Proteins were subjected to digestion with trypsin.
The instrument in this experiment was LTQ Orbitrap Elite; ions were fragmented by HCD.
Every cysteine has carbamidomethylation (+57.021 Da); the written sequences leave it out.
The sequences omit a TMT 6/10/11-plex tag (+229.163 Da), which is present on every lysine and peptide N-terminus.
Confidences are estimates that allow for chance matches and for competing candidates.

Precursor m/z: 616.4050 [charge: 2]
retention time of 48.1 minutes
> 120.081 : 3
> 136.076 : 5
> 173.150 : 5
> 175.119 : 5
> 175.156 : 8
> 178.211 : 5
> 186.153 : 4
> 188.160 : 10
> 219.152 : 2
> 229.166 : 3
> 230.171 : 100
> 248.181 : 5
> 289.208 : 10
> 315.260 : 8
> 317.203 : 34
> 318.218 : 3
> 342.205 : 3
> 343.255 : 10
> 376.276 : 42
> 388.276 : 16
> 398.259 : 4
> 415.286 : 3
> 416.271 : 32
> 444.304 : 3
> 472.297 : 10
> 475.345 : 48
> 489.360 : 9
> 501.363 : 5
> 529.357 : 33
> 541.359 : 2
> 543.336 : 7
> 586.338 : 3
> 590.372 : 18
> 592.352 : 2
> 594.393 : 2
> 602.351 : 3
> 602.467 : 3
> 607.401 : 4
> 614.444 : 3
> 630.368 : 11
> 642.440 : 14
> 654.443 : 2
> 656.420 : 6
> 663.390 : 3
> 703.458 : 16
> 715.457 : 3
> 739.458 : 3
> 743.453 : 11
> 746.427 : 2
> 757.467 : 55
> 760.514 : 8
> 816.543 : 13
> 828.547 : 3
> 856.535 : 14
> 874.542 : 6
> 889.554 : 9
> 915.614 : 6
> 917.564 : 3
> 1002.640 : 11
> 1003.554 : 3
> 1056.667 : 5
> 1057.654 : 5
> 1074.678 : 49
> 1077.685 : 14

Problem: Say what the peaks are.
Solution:
m/z 376.28: y1+
m/z 475.35: y2+
m/z 590.37: y3+
m/z 703.46: y4+
m/z 816.54: y5+
m/z 915.61: y6+
m/z 317.20: b1+
m/z 416.27: b2+
m/z 529.36: b3+
m/z 642.44: b4+
m/z 757.47: b5+
m/z 856.54: b6+
m/z 398.26: b2-H2O+
m/z 739.46: b5-H2O+
m/z 289.21: a1+
m/z 388.28: a2+
m/z 501.36: a3+
m/z 614.44: a4+
m/z 607.40: parent-H2O++
m/z 342.21: internal-LLD
m/z 230.17: cleaved tag

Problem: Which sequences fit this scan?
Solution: SVLLDVK
Match probability: 99%

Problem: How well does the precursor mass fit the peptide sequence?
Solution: Theoretical m/z = 616.4049, thus error = +0.1 ppm.

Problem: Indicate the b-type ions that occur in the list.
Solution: b1, b2, b3, b4, b5 and b6.

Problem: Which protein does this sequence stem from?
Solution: Heat shock protein beta-6 (Hspb6, Q5EBG6), residues 75 to 81.